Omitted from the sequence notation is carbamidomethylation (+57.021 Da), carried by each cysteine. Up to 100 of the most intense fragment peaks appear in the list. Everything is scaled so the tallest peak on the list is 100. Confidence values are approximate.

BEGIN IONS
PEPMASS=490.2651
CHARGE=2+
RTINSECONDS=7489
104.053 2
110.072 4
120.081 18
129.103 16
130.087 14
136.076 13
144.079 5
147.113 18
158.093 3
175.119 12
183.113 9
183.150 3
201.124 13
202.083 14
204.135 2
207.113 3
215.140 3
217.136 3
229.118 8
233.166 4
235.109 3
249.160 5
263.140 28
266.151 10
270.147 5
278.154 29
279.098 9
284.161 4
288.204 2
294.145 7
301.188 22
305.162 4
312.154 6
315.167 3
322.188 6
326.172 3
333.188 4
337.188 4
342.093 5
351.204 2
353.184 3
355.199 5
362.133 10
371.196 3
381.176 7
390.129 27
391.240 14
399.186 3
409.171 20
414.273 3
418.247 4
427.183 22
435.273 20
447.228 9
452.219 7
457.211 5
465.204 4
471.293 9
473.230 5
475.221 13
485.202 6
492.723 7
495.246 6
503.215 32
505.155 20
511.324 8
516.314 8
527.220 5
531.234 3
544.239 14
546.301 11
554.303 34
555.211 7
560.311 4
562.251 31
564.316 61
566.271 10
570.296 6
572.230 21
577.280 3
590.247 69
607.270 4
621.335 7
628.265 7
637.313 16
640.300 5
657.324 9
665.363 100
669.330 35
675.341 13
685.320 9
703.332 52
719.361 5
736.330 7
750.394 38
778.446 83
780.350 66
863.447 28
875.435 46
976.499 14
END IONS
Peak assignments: 120.081 [Imm-F], 158.093 [y_1-NH3], 175.119 [y_1], 202.083 [b_2], 305.162 [y_2-NH3], 315.167 [b_3], 322.188 [y_2], 333.188 [y_5²⁺], 399.186 [b_4-NH3], 418.247 [y_3-NH3], 435.273 [y_3], 546.301 [y_4-H2O], 564.316 [y_4], 665.363 [y_5], 778.446 [y_6]
Proposed peptide: SNLTELFR (very high)
Modifications: none
Elemental formula: C43H70N12O14
Theoretical neutral mass: 978.5134 Da
Intensity explained: 24%
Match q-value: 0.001

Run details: The study covers Homo sapiens and Toxoplasma gondii RH. Recorded for this sample: strain: RH AP2XII-1 mAID / AP2XI-2 mAID; material: infected human foreskin fibroblast cells; genotype: AP2XII-1 and AP2XI-2 conditional double knockdown (auxin-inducible degron); treatment: indole-3-acetic acid (AP2 depletion); time: 48 h; medium: DMEM with 10% fetal bovine serum. Digestion: trypsin. Acquisition instrument: Q Exactive HF.